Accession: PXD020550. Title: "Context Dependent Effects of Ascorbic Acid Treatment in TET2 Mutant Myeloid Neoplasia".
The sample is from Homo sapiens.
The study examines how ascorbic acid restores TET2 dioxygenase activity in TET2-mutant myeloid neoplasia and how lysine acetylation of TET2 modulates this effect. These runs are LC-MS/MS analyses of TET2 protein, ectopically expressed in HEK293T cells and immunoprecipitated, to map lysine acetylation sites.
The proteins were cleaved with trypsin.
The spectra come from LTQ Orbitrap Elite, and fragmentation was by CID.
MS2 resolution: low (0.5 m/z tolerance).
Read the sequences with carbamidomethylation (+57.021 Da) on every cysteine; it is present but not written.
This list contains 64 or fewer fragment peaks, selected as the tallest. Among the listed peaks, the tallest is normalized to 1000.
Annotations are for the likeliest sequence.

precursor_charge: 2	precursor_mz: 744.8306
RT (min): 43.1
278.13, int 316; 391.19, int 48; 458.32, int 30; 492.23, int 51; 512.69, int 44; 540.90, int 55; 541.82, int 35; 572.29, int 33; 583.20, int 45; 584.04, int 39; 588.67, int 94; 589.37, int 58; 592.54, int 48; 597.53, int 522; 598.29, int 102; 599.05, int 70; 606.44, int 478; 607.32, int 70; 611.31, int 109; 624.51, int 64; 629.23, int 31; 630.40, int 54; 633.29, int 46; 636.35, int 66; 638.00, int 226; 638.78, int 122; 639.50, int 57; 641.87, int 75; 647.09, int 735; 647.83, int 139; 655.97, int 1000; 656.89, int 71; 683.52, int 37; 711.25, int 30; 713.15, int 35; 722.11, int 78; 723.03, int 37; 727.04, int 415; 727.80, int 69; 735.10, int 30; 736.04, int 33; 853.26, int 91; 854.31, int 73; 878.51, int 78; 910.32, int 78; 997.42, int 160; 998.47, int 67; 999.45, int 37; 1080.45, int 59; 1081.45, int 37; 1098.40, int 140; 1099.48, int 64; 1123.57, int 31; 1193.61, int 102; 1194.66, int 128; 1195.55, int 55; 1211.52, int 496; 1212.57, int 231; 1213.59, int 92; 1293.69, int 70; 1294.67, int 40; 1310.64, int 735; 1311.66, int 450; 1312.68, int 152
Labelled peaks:
mz,ion
278.13,y2 +VC
391.19,y3 +L
492.23,y4 +T
636.35,y6 +GS
878.51,y8 +QN
1123.57,y10 +NM
611.31,b5
853.26,b7 +QN
910.32,b8 +G
997.42,b9 +S
1098.40,b10 +T
1211.52,b11 +L
606.44,b11++
1310.64,b12 +V
655.97,b12++
1080.45,b10-H2O
1193.61,b11-H2O
1293.69,b12-NH3
583.20,a5
998.47,b9 M+1
1099.48,b10 M+1
1212.57,b11 M+1
1294.67,b12-NH3 M+1
1311.66,b12 M+1
Likeliest peptide: DLHNMQNGSTLVC
Match confidence: confident, 99%
Modifications: only the fixed ones | Chemical formula: C59H97N19O22S2 | Precursor error: -2.0 ppm | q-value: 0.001 | Source protein: Methylcytosine dioxygenase TET2 (TET2, Q6N021) | Organism: Homo sapiens | Observed mass: 1487.647 Da | Specificity: one end was not made by the enzyme | Order not shown by the fragments: D1-H3, N4-M5, Q6-N7